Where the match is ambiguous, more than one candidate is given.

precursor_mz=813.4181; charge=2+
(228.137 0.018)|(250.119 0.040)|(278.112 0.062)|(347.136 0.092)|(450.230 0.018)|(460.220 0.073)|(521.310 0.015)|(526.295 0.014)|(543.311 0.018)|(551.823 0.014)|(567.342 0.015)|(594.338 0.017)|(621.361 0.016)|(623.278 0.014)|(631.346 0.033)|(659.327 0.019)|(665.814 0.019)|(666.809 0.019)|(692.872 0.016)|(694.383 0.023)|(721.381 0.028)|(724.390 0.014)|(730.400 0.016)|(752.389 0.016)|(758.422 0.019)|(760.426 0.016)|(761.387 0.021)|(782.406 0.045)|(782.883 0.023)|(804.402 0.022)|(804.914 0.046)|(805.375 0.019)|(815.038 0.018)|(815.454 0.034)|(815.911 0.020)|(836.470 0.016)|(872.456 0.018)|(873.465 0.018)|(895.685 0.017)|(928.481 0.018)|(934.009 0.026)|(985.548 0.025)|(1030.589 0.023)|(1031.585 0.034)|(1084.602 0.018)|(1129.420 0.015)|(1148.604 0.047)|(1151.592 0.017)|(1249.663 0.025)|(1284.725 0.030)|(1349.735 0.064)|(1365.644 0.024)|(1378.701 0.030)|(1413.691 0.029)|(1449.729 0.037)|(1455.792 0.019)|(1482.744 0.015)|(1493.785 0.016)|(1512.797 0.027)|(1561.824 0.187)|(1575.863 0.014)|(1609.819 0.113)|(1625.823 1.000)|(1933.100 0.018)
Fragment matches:
  250.119 a2+
  278.112 b2+
  347.136 b3-H2O+
  460.220 b4-H2O+
  621.361 y5+
  623.278 b5-H2O+
  631.346 y10++
  758.422 y6+
  804.402 prec-H2O++
  804.914 prec-NH3++
  872.456 y7+
  873.465 y7+ isotope
  985.548 y8+
  1084.602 y9-CH4SO+
  1148.604 y9+
  1284.725 y11-CH4SO+
  1493.785 y12-H2O+
  1625.823 prec+
ID: NYSIYLNHTM(+15.99)LLK
Confidence: confident
Other possibilities: none close
Matched intensity: 56%; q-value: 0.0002; From protein: eIF-2-alpha kinase GCN2 (Eif2ak4, Q9QZ05); Residues: 1194-1206; Precursor neutral mass: 1624.822 Da

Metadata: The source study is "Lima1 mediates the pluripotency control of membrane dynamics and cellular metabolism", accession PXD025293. Derived from Mus musculus. The sample: treatment: proximity-dependent biotinylation of Lima1 interactors; extract: anti-biotin antibody enrichment of biotinylated peptides. Enzymatic digestion was performed using trypsin. Instrument | timsTOF Pro. The peak lists were processed by MaxQuant, which moves fragments of known charge to their 1+ m/z.